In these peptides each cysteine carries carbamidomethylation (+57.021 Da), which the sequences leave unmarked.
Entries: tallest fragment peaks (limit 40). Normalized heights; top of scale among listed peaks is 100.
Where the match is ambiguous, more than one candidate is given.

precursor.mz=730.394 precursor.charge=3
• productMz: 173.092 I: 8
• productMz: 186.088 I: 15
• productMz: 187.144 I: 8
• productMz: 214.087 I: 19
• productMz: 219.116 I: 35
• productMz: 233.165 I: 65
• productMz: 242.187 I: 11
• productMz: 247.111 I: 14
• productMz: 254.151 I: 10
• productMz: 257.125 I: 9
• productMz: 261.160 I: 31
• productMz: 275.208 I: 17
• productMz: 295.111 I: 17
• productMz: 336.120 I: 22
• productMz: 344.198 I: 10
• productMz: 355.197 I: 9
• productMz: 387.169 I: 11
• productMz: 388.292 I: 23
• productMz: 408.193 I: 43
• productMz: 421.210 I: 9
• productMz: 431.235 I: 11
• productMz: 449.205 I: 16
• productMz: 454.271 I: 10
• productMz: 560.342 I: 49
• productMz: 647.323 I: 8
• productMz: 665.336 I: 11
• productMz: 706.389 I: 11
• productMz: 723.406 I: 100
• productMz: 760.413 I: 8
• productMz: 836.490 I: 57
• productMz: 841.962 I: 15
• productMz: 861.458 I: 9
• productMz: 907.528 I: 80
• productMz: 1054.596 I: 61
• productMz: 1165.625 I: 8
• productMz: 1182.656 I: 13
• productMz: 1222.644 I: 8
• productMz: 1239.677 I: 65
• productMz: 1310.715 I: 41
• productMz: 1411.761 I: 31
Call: LFM(+15.99)VGTLTAGQFAIYGDLKK (99%)
Modified residues: oxidation on M3 | Molecular formula: C102H161N23O28S | Calculated monoisotopic mass: 2188.1602 Da | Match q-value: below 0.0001 | Protein match: Mitochondrial phosphate carrier protein (FUG_LOCUS55219, A0A4U9EVN5) | Protein positions: 338-357 | Protein's organism: Gibberella zeae | Observed mass: 2188.160 Da
Peaks accounted for: 173.09 int TA, 186.09 int GQ, 219.12 int M(+15.99)V-CO, 233.17 a2, 242.19 int LK, 247.11 int M(+15.99)V, 257.13 int AGQ, 261.16 b2, 275.21 y2, 295.11 int FM(+15.99), 336.12 int YGD, 344.20 b3-CH4SO, 388.29 y3, 408.19 b3, 449.21 int IYGD, 454.27 y8^2+, 560.34 y5, 647.32 b6-H2O, 665.34 b6, 706.39 y13^2+, 723.41 y6, 760.41 b7-H2O, 836.49 y7, 841.96 y16^2+, 861.46 b8-H2O, 907.53 y8, 1054.60 y9, 1165.63 y10-NH3, 1182.66 y10, 1222.64 y11-NH3, 1239.68 y11, 1310.72 y12, 1411.76 y13

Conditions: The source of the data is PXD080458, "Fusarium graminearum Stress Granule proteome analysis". The sample analysed here came from Fusarium graminearum. Recorded for this sample: extract: stress granule-enriched fraction. The protease used was trypsin. For these measurements the instrument was Q Exactive.